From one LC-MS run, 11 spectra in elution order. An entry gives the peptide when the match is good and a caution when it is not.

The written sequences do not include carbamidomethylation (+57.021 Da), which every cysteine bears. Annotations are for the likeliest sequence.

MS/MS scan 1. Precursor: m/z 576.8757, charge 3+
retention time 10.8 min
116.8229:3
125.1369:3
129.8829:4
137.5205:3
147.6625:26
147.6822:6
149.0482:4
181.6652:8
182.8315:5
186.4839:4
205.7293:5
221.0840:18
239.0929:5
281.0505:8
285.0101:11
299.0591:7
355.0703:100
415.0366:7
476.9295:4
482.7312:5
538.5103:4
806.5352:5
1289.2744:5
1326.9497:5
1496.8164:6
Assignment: unknown

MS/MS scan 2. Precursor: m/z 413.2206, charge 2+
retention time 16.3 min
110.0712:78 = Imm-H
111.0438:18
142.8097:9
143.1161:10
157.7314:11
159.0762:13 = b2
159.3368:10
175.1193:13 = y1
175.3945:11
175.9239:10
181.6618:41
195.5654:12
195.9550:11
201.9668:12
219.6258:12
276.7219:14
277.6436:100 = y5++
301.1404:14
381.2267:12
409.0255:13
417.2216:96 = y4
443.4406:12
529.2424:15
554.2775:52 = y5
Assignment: TGLHGANR - 75%; none of these - 25%

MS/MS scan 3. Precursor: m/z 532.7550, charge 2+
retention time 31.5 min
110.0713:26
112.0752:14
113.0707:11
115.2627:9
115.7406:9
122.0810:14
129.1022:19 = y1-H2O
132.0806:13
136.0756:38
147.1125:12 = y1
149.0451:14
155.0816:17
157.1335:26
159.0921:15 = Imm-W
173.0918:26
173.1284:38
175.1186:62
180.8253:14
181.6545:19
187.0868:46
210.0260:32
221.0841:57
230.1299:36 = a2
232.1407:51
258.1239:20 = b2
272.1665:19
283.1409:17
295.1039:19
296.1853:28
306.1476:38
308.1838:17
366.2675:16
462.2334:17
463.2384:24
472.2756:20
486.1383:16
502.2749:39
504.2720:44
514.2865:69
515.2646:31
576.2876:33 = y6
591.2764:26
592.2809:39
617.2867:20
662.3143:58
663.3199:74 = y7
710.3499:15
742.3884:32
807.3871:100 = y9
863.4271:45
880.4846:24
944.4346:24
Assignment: AWGSSPTSSGK - 65%; none of these - 35%

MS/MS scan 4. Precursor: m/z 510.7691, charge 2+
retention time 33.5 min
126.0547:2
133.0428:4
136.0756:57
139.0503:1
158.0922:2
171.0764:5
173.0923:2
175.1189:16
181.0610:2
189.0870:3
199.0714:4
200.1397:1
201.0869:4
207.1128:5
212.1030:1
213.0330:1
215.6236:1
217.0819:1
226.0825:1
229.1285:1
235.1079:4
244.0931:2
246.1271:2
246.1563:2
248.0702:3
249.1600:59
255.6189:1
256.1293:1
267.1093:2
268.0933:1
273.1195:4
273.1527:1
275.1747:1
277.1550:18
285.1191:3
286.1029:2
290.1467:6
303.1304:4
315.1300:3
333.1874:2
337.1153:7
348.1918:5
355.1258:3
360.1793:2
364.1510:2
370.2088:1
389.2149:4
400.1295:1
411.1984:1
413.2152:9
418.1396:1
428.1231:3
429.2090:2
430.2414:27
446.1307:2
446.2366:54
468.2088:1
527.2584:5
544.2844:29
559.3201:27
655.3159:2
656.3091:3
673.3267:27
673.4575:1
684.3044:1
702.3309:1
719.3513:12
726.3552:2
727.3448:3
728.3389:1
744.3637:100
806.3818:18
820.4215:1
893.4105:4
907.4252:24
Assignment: none found
Several fragments fit a peptide of similar m/z: LYAENPSAR [z=2] - 175.1189 y1, 246.1563 y2, 277.1550 b2, 333.1874 y3, 348.1918 b3, 430.2414 y4, 544.2844 y5, 673.3267 y6, 744.3637 y7, 907.4252 y8

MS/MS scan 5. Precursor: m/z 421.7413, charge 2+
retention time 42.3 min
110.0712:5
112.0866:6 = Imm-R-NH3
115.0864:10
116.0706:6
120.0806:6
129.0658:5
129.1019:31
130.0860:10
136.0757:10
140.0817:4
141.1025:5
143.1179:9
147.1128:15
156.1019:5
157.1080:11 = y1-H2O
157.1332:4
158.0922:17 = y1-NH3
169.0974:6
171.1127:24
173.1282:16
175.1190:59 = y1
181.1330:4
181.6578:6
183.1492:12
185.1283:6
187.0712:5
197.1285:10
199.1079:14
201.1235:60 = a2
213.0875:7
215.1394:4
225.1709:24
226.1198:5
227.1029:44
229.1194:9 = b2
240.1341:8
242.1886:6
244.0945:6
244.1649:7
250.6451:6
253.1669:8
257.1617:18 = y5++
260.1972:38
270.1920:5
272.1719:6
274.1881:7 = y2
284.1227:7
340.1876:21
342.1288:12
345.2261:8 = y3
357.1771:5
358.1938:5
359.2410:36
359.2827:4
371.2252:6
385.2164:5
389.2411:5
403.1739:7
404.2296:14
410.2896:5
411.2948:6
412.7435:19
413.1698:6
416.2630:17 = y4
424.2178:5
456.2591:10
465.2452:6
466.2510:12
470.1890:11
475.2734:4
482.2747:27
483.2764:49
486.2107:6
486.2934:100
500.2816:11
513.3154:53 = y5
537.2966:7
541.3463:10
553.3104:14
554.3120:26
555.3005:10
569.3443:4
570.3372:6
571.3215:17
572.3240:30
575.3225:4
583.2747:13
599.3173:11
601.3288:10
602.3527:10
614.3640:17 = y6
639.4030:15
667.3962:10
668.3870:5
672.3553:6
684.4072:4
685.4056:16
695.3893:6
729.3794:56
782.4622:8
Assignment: DITPAAVR - 90%
Chemical formula: C36H63N11O12
Source protein: Putative prophage phiRv2 integrase (Rv2659c, P9WMB3)
Position in protein: 117-124
Probable second peptide in the scan: LGADPELK [z=2] - 147.1128 y1, 171.1127 b2, 260.1972 y2, 357.1771 b4, 389.2411 y3, 486.2934 y4, 583.2747 b6, 672.3553 y6, 729.3794 y7

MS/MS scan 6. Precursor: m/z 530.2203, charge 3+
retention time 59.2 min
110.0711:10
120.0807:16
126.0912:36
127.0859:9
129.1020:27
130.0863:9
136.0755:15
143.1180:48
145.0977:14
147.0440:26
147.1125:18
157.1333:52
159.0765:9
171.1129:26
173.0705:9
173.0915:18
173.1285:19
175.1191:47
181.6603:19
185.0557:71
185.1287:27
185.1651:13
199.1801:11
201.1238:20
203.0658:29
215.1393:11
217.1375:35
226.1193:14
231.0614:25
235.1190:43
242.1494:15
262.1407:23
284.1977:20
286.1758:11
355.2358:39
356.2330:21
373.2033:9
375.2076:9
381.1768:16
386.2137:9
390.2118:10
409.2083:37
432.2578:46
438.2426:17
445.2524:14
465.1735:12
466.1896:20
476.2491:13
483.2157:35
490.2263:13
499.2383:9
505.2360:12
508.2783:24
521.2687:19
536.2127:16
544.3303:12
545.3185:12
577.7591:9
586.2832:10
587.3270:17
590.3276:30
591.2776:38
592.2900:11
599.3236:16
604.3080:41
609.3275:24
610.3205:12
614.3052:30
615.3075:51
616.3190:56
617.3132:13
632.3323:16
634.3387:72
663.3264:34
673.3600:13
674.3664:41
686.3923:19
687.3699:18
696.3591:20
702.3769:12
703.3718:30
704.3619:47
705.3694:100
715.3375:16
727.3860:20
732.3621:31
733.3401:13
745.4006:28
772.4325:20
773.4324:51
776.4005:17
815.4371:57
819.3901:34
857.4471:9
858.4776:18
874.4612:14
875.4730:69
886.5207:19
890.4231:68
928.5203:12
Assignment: no reliable match
Several fragments fit a peptide of similar m/z: GLADLTDAER [z=2] - 171.1129 b2, 175.1191 y1, 242.1494 b3, 490.2263 y4, 591.2776 y5, 704.3619 y6, 819.3901 y7, 890.4231 y8

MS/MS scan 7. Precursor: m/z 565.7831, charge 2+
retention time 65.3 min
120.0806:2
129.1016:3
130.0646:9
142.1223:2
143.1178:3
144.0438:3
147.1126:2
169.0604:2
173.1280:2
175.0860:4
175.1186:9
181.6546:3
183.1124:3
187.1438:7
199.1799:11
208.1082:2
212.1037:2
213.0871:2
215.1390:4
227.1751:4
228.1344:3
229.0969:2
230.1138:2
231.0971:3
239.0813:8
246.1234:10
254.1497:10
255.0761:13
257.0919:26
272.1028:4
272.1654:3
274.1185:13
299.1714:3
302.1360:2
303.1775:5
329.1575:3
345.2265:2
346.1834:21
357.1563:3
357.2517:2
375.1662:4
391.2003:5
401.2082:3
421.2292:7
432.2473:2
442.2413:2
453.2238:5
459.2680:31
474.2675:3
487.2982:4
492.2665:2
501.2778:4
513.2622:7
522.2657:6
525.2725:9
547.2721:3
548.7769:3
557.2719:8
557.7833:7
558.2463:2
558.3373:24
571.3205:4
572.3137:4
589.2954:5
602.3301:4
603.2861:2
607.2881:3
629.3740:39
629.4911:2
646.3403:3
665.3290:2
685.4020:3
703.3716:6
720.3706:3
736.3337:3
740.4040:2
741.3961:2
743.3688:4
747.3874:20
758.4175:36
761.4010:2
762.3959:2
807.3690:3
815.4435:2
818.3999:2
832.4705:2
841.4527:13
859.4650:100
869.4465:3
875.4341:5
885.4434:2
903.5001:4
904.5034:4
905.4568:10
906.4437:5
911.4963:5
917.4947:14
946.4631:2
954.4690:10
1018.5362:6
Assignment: no peptide assigned
Several fragments fit a peptide of similar m/z: LTGITVDDVAK [z=2] - 147.1126 y1, 215.1390 b2, 432.2473 y4, 547.2721 y5, 646.3403 y6, 747.3874 y7, 917.4947 y9, 1018.5362 y10

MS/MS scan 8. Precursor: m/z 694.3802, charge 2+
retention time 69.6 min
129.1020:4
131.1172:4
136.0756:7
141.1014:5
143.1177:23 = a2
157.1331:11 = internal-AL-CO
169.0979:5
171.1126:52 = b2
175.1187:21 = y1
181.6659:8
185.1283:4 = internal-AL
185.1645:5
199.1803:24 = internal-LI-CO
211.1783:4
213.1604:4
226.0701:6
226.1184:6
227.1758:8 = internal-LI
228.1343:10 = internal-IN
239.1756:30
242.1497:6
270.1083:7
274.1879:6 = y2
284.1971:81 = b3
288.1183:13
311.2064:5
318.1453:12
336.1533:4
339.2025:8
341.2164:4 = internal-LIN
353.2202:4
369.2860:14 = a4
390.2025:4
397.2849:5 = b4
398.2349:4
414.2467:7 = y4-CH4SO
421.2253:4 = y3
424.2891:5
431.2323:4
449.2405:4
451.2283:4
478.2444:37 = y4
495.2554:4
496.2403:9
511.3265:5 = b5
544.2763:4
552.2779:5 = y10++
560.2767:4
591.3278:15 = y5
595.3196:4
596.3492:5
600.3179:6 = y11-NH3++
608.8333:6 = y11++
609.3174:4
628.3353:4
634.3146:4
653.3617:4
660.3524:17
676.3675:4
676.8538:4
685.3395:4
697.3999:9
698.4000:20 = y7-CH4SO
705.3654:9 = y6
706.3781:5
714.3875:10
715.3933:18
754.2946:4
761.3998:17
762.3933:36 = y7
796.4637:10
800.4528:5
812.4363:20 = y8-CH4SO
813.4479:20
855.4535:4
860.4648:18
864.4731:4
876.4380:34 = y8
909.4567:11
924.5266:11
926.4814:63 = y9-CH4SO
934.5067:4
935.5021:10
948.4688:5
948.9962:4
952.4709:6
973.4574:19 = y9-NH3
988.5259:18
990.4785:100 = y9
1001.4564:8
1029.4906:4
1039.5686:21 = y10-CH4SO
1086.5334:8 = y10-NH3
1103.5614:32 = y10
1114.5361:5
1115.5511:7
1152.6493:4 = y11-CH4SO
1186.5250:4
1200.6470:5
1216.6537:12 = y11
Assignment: VALINNGNLGM[Oxidation]VR picked at isotope +1 - 90%
Chemical formula: C58H103N19O18S

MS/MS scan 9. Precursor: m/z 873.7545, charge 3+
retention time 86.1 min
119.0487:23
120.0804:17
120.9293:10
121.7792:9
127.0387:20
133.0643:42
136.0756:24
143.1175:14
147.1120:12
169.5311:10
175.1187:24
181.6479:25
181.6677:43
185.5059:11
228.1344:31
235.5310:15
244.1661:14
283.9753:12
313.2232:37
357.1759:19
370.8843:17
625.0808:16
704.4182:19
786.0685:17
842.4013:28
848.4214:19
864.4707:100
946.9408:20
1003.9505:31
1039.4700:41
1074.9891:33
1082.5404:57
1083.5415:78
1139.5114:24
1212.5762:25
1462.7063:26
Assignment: unidentified

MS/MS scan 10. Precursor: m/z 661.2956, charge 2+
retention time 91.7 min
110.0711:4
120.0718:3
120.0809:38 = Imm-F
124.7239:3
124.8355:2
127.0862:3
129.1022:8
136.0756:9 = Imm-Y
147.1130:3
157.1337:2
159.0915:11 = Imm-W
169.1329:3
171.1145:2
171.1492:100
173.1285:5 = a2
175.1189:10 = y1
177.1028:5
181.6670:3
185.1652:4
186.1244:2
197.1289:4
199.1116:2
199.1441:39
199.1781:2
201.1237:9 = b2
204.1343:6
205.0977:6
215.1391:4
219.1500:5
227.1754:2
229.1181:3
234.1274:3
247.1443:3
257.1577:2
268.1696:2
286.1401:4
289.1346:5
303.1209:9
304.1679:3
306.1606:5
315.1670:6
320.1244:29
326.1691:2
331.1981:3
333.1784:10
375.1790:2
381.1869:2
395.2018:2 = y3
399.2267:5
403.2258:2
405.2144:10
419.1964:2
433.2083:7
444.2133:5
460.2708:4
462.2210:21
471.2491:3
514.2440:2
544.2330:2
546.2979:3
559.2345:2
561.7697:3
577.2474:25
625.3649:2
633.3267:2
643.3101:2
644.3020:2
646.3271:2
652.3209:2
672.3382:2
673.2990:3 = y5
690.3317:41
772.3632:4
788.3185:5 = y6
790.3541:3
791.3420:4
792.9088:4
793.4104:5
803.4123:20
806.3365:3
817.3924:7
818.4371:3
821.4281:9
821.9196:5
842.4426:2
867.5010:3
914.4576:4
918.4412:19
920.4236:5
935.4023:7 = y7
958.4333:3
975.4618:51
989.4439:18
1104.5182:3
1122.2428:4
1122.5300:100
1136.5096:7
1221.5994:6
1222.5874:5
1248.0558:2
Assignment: VTWFDYDGYR - 55%; none of these - 45%
Probable second peptide in the scan: VVFGDILDEEGK [z=2] - 147.1130 y1, 199.1441 b2, 204.1343 y2, 333.1784 y3, 462.2210 y4, 577.2474 y5, 690.3317 y6, 803.4123 y7, 918.4412 y8, 975.4618 y9, 1122.5300 y10, 1221.5994 y11

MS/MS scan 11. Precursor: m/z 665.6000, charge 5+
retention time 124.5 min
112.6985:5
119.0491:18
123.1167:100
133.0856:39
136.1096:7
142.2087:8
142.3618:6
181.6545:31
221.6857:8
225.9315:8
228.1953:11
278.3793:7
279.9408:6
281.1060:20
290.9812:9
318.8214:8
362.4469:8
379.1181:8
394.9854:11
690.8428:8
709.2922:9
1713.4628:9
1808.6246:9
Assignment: unidentified

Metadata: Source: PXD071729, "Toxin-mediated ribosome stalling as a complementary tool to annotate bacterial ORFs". The sample derives from Mycobacterium tuberculosis H37Rv. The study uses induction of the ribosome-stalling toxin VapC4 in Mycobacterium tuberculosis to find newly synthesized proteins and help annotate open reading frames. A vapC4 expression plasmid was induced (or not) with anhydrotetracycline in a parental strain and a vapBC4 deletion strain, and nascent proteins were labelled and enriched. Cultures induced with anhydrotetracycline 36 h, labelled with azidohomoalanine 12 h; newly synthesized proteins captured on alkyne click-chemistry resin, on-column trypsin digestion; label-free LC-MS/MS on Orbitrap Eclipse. Protease used: trypsin. Acquired on Orbitrap Eclipse.